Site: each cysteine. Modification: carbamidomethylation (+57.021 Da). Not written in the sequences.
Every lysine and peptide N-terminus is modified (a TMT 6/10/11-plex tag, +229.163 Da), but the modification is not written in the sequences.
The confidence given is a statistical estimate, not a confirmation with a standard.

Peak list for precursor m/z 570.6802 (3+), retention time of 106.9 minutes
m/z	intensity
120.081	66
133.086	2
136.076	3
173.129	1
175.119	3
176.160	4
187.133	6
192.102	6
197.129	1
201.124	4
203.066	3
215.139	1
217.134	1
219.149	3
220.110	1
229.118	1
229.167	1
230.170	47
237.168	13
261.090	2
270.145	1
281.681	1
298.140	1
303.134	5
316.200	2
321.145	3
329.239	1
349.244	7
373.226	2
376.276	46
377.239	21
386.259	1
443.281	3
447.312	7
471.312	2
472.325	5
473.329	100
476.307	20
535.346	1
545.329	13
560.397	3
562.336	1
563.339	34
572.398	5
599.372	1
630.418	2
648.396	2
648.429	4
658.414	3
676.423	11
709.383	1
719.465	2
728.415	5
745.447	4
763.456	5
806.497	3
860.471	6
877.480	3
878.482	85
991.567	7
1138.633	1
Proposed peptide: FVSISDLFVPK
Est. probability: 99%
Theoretical neutral mass: 1709.0169 Da | Precursor mass error: +1.1 ppm | Bond coverage: 10 of 10 | Precursor neutral mass: 1709.019 Da | Order not fixed by the main ion series: none
Fragment matches: 120.081 is imm. F; 173.129 is internal SI-CO; 197.129 is internal VP; 201.124 is internal SI; 203.066 is internal SD; 229.118 is internal DL; 230.170 is cleaved tag; 237.168 is y2++; 349.244 is a1+; 376.276 is y1+; 377.239 is b1+; 473.329 is y2+; 476.307 is b2+; 535.346 is a3+; 545.329 is b3-H2O+; 563.339 is b3+; 572.398 is y3+; 648.429 is a4+; 658.414 is b4-H2O+; 676.423 is b4+; 719.465 is y4+; 745.447 is b5-H2O+; 763.456 is b5+; 860.471 is b6-H2O+; 878.482 is b6+; 991.567 is b7+; 1138.633 is b8+

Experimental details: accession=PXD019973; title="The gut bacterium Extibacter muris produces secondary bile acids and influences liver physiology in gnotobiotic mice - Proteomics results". This sample is of Mus musculus origin. Recorded for this sample: material: liver. Digestion of the proteins employed trypsin. Instrument: Q Exactive HF.